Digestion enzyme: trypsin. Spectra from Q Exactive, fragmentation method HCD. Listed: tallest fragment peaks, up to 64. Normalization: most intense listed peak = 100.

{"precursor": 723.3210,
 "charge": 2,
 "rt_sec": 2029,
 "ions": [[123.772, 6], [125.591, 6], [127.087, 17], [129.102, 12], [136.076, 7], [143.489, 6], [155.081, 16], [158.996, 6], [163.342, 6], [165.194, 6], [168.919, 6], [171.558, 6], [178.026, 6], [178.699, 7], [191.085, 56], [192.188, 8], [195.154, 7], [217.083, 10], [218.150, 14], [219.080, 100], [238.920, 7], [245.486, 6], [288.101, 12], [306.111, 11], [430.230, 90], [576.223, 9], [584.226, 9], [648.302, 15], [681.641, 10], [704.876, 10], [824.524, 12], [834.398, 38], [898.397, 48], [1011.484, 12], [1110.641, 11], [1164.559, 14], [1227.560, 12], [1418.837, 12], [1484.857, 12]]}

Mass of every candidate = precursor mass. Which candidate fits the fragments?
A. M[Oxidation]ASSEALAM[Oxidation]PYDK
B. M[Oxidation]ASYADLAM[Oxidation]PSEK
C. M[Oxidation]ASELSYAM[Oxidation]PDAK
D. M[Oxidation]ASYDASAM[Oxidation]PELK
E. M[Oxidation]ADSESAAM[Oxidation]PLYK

C = M[Oxidation]ASELSYAM[Oxidation]PDAK. Ion matches (b and y): 3 for A, 3 for B, 8 for C, 3 for D and 2 for E.

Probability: 0.99
Peak assignments:
ion	m/z
y1-H2O+	129.102
immonium Y	136.076
b2-CH4SO+	155.081
a2+	191.085
int SE	217.083
y2+	218.150
b2+	219.080
b3-H2O+	288.101
b3+	306.111
y4+	430.230
y6+	648.302
y8-CH4SO+	834.398
y8+	898.397
y9+	1011.484
y11+	1227.560